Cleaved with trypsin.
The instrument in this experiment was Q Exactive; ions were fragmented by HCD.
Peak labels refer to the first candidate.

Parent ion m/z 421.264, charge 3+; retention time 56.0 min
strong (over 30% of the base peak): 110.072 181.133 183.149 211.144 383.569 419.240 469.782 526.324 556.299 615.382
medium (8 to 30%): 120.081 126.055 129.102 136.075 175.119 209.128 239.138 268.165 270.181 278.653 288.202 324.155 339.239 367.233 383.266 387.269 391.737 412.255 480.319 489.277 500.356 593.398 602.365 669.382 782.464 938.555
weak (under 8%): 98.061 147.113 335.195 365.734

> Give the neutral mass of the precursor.
Evaluating 3 × (m/z − 1.00728) gives 1260.770 Da.

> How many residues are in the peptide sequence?
Residue count: 11.

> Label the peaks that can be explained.
110.072: immonium H
120.081: immonium F
175.119: y1
183.149: a2
211.144: b2
268.165: int PLG
270.181: int LGV
278.653: y4^2
335.195: y5^2
367.233: int PLGV
383.266: int LGVL
383.569: y10^3
391.737: y6^2
419.240: y3
469.782: y8^2
480.319: b5
526.324: y9^2
556.299: y4
593.398: b6
669.382: y5
782.464: y6
938.555: y8

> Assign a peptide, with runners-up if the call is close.
LPLGVLIHPFR 0.99